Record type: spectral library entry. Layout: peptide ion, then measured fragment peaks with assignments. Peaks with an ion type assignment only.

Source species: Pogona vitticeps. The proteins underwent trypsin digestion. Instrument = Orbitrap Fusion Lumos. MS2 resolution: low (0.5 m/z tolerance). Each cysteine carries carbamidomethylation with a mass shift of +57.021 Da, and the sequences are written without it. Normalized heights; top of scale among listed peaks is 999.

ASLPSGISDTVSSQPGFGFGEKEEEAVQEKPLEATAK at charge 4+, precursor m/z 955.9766
729.55 / 197 y7
857.60 / 90 y8
900.74 / 60 y16++
986.71 / 83 y9
1037.23 / 52 y29+++
1066.25 / 201 y30+++
1095.86 / 214 y20++
1114.73 / 105 y10
1169.38 / 99 y21++
1184.09 / 295 y34+++
1197.58 / 59 y22++
1213.73 / 72 y11
1237.40 / 127 y23-H2O++
1246.39 / 999 y23++
1284.72 / 57 y12
1353.90 / 96 y25++
1388.41 / 54 y26-H2O++
1446.96 / 71 y27++
1598.56 / 85 y30++
Certainty: firm